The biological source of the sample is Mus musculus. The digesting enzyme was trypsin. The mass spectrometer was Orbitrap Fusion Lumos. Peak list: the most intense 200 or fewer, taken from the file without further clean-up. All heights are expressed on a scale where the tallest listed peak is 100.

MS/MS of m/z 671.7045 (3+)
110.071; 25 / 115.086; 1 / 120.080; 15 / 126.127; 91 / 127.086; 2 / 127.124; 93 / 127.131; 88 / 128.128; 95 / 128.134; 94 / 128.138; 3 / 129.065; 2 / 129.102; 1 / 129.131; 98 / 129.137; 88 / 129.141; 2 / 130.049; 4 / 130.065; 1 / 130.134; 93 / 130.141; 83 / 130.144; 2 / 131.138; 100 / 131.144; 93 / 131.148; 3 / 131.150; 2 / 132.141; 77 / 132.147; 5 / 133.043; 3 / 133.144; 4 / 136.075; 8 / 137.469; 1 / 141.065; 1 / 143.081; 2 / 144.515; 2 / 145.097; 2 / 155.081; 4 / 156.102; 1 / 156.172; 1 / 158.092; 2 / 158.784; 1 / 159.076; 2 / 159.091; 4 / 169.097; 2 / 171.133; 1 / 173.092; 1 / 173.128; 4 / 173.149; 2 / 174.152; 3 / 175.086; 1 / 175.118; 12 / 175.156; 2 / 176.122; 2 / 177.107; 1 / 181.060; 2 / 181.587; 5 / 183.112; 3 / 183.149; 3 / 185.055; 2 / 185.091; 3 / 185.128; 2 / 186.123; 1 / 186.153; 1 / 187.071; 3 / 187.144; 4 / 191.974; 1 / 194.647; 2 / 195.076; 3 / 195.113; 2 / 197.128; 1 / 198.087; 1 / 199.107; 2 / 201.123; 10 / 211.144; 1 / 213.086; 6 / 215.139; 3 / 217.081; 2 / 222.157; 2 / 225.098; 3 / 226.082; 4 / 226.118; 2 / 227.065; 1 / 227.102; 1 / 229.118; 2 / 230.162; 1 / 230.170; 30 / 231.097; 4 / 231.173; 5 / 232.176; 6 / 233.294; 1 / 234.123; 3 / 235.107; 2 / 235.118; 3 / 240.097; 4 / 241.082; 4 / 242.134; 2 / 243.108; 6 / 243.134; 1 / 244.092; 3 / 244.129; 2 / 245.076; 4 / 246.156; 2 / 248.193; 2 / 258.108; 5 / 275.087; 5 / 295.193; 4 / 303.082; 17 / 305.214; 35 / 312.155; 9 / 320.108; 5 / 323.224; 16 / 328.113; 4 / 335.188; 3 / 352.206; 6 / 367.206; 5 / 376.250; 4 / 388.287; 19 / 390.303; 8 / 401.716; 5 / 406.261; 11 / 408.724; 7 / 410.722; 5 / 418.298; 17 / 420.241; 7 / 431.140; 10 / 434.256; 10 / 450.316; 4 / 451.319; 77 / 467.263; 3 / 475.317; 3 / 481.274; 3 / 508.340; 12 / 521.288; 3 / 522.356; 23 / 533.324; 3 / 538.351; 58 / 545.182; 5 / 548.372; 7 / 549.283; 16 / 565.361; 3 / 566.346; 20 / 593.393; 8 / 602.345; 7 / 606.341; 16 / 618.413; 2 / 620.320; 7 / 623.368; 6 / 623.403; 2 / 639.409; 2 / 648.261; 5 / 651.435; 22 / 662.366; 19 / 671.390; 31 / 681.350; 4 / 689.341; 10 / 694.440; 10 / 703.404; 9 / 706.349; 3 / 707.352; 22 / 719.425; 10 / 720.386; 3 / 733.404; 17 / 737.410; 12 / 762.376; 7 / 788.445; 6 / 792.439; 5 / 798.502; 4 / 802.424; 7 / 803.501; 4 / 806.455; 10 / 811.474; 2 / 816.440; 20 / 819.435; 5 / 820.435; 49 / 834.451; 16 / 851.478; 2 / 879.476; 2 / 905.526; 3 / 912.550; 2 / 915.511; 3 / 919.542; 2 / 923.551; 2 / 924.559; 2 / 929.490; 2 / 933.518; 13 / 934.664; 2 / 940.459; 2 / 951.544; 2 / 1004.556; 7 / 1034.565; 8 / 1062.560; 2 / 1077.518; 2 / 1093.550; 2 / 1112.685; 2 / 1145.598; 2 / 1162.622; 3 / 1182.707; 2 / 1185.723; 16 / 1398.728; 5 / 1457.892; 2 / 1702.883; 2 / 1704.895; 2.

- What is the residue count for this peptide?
  14 residues long.

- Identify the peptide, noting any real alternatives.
  [TMTpro]-AEDSLLAADETAAK[TMTpro], confident

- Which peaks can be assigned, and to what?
  131.138 = tag reporter; 129.131 = tag reporter; 128.128 = tag reporter; 128.134 = tag reporter; 127.124 = tag reporter; 130.134 = tag reporter; 131.144 = tag reporter; 126.127 = tag reporter; 129.137 = tag reporter; 127.131 = tag reporter; 130.141 = tag reporter; 451.319 = y1; 132.141 = tag reporter; 820.435 = b5; 305.214 = whole tag; 522.356 = y2; 707.352 = b4; 933.518 = b6; 806.455 = y5-NH3; 694.440 = y4; 689.341 = b4-H2O; 593.393 = y3; 802.424 = b5-H2O; 620.320 = b3; 1004.556 = b7; 132.147 = tag reporter; 258.108 = internal AAD; 792.439 = a5; 819.435 = y13^2; 376.250 = b1; 133.144 = tag reporter; 128.138 = tag reporter; 915.511 = b6-H2O; 131.148 = tag reporter; 905.526 = a6; 226.118 = internal TAA-H2O; 129.141 = tag reporter; 244.129 = internal TAA; 131.150 = tag reporter; 130.144 = tag reporter

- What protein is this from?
  Tropomyosin 1, alpha (Tpm1, F8WID5), residues 67 to 80.

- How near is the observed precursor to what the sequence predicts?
  Referenced to the computed m/z of 671.7047, the error is -0.3 ppm.